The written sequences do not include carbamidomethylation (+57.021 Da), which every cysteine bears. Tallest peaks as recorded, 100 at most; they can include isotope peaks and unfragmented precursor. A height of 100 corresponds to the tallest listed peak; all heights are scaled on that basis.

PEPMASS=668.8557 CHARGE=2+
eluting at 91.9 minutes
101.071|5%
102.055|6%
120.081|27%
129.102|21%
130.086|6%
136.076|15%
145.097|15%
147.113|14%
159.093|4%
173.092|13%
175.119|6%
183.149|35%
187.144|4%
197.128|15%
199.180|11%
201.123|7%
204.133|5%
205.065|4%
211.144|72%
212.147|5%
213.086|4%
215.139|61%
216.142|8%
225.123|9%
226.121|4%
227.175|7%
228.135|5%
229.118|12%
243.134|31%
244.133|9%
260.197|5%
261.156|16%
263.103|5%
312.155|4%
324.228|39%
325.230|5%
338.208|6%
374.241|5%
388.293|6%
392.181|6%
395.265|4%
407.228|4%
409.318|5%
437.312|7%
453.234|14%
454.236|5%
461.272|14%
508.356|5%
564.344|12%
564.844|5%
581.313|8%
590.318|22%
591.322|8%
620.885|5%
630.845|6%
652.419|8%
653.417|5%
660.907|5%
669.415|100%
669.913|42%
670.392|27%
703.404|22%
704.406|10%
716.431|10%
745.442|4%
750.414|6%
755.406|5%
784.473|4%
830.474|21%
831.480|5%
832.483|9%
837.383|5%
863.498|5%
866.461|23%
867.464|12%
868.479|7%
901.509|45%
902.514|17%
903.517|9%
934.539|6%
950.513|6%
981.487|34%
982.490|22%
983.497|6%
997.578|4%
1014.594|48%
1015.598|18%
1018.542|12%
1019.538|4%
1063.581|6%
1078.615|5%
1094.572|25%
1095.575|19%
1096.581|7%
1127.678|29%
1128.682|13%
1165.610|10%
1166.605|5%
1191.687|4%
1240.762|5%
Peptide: ELLDYIESINK
Assignment confidence: secure
Mods: none | Calculated monoisotopic mass: 1335.6922 Da | Precursor error: +3.5 ppm | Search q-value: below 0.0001 | Species: Bacteroides intestinalis | Measured neutral mass: 1335.697 Da | Order not fixed by the main ion series: E1-L2
Assigned peaks:
a(1): 102.055
y(1)-H2O: 129.102
y(1)-NH3: 130.086
imm. Y: 136.076
y(1): 147.113
a(2): 215.139
a(2) M+1: 216.142
b(2)-H2O: 225.123
b(2): 243.134
y(2): 261.156
b(3)-H2O: 338.208
y(3): 374.241
LDY internal: 392.181
b(4)-H2O: 453.234
b(4)-H2O M+1: 454.236
y(4): 461.272
y(5): 590.318
y(5) M+1: 591.322
y(6): 703.404
y(6) M+1: 704.406
y(7): 866.461
y(7) M+1: 867.464
y(8): 981.487
y(8) M+1: 982.490
y(8) M+2: 983.497
y(9): 1094.572
y(9) M+1: 1095.575
y(9) M+2: 1096.581

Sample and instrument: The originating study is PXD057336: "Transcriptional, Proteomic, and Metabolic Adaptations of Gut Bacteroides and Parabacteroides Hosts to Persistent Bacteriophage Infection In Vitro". The peptides come from proteins digested with trypsin. Which instrument and fragmentation? Orbitrap Exploris 480 and HCD.